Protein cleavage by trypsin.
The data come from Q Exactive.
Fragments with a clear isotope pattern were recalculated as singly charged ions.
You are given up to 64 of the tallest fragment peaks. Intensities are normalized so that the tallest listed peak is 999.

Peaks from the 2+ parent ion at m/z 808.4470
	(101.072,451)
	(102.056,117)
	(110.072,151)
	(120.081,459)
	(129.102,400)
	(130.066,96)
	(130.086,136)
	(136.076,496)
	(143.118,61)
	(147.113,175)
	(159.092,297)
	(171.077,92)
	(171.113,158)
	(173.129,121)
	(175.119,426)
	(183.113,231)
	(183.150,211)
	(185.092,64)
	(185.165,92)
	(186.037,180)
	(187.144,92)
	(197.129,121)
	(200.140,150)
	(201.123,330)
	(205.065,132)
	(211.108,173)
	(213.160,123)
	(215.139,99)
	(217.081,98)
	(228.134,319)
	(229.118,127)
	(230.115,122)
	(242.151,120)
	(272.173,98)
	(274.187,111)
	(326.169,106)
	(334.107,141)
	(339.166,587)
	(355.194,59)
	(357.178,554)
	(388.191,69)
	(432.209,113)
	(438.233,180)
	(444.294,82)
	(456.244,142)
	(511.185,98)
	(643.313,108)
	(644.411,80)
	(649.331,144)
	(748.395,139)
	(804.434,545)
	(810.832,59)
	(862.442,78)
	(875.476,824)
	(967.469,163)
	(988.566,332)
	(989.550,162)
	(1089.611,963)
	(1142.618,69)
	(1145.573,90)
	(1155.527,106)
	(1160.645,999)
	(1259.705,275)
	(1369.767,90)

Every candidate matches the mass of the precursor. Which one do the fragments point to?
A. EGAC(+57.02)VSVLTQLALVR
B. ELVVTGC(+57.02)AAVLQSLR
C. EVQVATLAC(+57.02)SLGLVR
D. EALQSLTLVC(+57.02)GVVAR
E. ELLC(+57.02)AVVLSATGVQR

C - EVQVATLAC(+57.02)SLGLVR. Count of matched b and y ions: 2 for A, 1 for B, 13 for C, 2 for D and 1 for E.

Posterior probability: 99%
Explained peaks: 175.119 y1 +R | 274.187 y2 +V | 444.294 y4 +GL | 644.411 y6 +SL | 804.434 y7 +C(+57.02) | 875.476 y8 +A | 988.566 y9 +L | 1089.611 y10 +T | 1160.645 y11 +A | 1259.705 y12 +V | 229.118 b2 +EV | 357.178 b3 +Q | 456.244 b4 +V | 1142.618 y11-H2O | 1369.767 y13-H2O | 211.108 b2-H2O | 339.166 b3-H2O | 438.233 b4-H2O | 102.056 a1 | 201.123 a2 | 143.118 int. VA-CO | 171.113 int. VA | 185.165 int. LV-CO | 187.144 int. TL-CO | 197.129 int. TL-H2O | 200.140 int. VQ-CO | 213.160 int. LV | 215.139 int. TL | 228.134 int. VQ | 101.072 immonium Q